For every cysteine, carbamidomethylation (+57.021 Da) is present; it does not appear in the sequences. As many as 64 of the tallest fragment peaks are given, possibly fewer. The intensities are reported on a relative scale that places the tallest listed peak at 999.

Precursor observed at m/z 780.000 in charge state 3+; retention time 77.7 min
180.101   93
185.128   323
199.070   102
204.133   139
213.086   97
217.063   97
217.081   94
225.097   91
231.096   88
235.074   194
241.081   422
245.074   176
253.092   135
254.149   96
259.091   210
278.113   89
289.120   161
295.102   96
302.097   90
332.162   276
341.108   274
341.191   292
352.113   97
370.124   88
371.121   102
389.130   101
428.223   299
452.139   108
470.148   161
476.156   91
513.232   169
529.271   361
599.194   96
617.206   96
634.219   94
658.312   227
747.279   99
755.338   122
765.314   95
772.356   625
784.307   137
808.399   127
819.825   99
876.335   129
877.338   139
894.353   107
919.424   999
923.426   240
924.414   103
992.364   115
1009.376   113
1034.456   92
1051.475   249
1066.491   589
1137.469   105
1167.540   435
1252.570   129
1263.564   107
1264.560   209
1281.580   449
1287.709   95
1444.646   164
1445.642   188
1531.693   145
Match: AIM[Oxidation]SSGDESYNTFFNETSHGK (prob. 99%)
PTMs: oxidation on M3
Chemical formula: C99H144N26O38S
Theoretical neutral mass: 2336.9856 Da
Explained intensity: 61%
Backbone bonds with an ion: 13 of 20
Protein match: TUBA (MEDL_33613, A0A8S3SH29)
Location: 1043-1063
Taxon: Mytilus edulis
Order not fixed by the main ion series: A1-I2, S4-S9, G20-K21
Explained peaks:
  919.42 y_8
  772.36 y_7
  1066.49 y_9
  1281.58 y_11
  1167.54 y_10
  529.27 y_5
  185.13 b_2
  428.22 y_4
  341.19 y_3
  332.16 b_3
  658.31 y_6
  1264.56 y_11-NH3
  235.07 int. M[Oxidation]S
  1445.64 y_12 M+1
  245.07 int. DE
  1444.65 y_12
  204.13 y_2
  877.34 b_9-H2O M+1
  876.34 b_9-H2O
  894.35 b_9
  1263.56 y_11-H2O
  199.07 int. ES-H2O
  389.13 int. SGDE
  213.09 int. ET-H2O
  217.06 int. M[Oxidation]S-H2O
  217.08 int. ES
  225.10 int. SH
  302.10 int. GDE
  278.11 int. YN
  231.10 int. ET

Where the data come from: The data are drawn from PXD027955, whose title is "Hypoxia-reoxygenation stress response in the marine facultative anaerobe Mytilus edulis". The sample was sourced from Mytilus edulis. Digestion: trypsin. For these measurements the instrument was Q Exactive.